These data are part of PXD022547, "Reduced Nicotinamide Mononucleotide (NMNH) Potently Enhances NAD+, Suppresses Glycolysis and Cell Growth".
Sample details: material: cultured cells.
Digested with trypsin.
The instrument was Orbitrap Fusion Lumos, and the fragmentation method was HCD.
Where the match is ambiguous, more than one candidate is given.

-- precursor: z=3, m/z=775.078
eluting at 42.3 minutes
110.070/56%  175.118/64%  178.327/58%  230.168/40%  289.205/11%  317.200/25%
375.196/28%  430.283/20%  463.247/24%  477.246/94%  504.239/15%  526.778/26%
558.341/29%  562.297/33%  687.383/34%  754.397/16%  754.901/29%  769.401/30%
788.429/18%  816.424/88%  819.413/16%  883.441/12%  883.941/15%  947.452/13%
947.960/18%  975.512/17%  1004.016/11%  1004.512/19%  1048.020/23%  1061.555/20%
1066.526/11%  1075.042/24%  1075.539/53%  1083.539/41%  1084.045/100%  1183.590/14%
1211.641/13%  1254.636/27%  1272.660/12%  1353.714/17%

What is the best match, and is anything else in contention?
(tmt)-SLQEEHVAVAQLREEAER (very high)

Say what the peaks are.
b6 2+ = 477.246 | b5 = 816.424 | y1 = 175.118 | Imm-H = 110.070 | b17 2+ 13C = 1075.539 | y9-H2O = 1083.539 | whole tag = 230.168 | b4 = 687.383 | b8 2+ = 562.297 | p-NH3 3+ = 769.401 | b3 = 558.341 | y13 2+ 13C = 754.901 | y3 = 375.196 | y11-NH3 = 1254.636 | b7 2+ = 526.778 | b1 = 317.200 | b17 2+ = 1075.042 | b2 = 430.283 | y17 2+ 13C = 1004.512 | a5 = 788.429 | y12-NH3 = 1353.714 | y13 2+ = 754.397 | y4 = 504.239 | y15 2+ 13C = 883.941 | y10-NH3 = 1183.590 | y15 2+ = 883.441 | y17 2+ = 1004.016 | a1 = 289.205